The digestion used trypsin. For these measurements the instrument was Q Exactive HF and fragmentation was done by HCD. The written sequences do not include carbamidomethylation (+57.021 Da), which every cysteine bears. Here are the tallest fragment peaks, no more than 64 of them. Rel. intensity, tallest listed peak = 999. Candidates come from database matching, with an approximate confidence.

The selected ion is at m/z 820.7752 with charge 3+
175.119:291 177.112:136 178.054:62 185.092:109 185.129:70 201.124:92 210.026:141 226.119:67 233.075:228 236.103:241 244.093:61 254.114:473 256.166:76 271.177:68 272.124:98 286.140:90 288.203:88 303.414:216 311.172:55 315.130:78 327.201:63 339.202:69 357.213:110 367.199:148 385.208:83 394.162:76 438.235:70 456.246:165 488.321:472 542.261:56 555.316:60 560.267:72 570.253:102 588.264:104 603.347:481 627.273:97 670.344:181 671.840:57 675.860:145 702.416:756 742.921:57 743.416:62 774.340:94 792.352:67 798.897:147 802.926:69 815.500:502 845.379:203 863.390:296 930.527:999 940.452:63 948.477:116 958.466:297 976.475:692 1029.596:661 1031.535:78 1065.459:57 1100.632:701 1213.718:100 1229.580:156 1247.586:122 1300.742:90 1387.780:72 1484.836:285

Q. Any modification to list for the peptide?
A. No, nothing to report.

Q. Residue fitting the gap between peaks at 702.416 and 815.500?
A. The gap equals 113.084 and corresponds to leucine or isoleucine (L/I), which has a residue mass of 113.084.

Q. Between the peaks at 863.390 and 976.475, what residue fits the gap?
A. The separation is 113.085, consistent with leucine or isoleucine (L/I) at residue mass 113.084.

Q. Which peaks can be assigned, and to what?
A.
| m/z | ion |
|---|---|
| 930.527 | y8 |
| 702.416 | y6 |
| 1100.632 | y10 |
| 976.475 | b11 |
| 1029.596 | y9 |
| 815.500 | y7 |
| 603.347 | y5 |
| 254.114 | internal PSS-H2O |
| 488.321 | y4 |
| 958.466 | b11-H2O |
| 863.390 | b10 |
| 175.119 | y1 |
| 1484.836 | y14 |
| 845.379 | b10-H2O |
| 456.246 | internal PSSIA |
| 1229.580 | b14-H2O |
| 1247.586 | b14 |
| 948.477 | a11 |
| 185.092 | internal PS |
| 588.264 | b7 |
| 570.253 | b7-H2O |
| 1213.718 | y11 |
| 272.124 | internal PSS |
| 627.273 | b8-H2O |
| 774.340 | b9-H2O |
| 201.124 | internal SI |
| 286.140 | internal EGV |
| 1300.742 | y12 |
| 288.203 | y2 |
| 385.208 | internal IPSS |
| 560.267 | a7 |
| 1387.780 | y13 |
| 185.129 | internal AI |
| 271.177 | y2-NH3 |
| 792.352 | b9 |
| 743.416 | y14++ M+1 |
| 555.316 | internal PSSIAV |
| 742.921 | y14++ |

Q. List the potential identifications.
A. TGGSEGVGFAIPSSIAVDIVDSLLR (prob. 99%)